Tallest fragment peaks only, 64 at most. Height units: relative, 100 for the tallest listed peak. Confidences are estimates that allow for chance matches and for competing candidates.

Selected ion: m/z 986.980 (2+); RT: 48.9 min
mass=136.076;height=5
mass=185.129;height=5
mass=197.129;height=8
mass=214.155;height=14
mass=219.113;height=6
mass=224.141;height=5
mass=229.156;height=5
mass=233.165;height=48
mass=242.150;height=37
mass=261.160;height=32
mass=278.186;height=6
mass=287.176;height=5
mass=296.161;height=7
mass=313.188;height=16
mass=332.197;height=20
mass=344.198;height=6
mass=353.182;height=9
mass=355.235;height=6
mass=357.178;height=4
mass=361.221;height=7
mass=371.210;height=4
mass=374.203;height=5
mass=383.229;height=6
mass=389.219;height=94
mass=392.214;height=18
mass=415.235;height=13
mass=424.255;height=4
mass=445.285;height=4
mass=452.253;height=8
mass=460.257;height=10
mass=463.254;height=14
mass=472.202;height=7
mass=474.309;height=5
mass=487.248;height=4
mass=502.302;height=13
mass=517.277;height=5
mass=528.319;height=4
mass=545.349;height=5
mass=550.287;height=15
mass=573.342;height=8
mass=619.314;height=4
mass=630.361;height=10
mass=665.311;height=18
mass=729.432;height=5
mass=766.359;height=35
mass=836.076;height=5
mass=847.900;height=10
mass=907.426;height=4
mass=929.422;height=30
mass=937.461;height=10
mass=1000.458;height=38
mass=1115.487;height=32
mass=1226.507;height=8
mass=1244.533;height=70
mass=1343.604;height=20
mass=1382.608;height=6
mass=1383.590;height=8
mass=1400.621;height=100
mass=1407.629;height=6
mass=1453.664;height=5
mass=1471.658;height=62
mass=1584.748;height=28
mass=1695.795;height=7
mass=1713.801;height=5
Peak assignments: y4 = 392.214; y5 = 463.254; y6 = 550.287; y7 = 665.311; y8 = 766.359; y9 = 929.422; y10 = 1000.458; y11 = 1115.487; y12 = 1244.533; y13 = 1343.604; y14 = 1400.621; y15 = 1471.658; y16 = 1584.748; b2 = 261.160; b3 = 389.219; b4 = 502.302; b5 = 573.342; b6 = 630.361; b7 = 729.432; y4-18 = 374.203; y12-18 = 1226.507; y14-18 = 1382.608; y14-17 = 1383.590; y17-18^2 = 847.900; b3-18 = 371.210; a2 = 233.165; a3 = 361.221; a4 = 474.309; a5 = 545.349; internal LA = 185.129; internal LQ-28 = 214.155; internal LQ = 242.150; internal QLA = 313.188; internal LQL = 355.235; internal AGVE = 357.178; Y immonium = 136.076
Peptide call: FLQLAGVEDAYTS[+27.9949]SAGSTK [very likely, 85%]
Modified residues: formylation on S13
Elemental formula: C86H133N21O32
Theoretical neutral mass: 1971.9426 Da
Matched intensity: 82%
Bonds covered: 14 of 18
Order not fixed by the main ion series: F1-L2, G16-K19

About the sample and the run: This sample is of Fusarium graminearum origin. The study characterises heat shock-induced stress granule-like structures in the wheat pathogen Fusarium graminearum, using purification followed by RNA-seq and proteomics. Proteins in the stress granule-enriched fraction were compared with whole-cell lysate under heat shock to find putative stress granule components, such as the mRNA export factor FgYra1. Experimental condition: extract: stress granule-enriched fraction. Peptides were generated by digestion with trypsin. The instrument in this experiment was Q Exactive.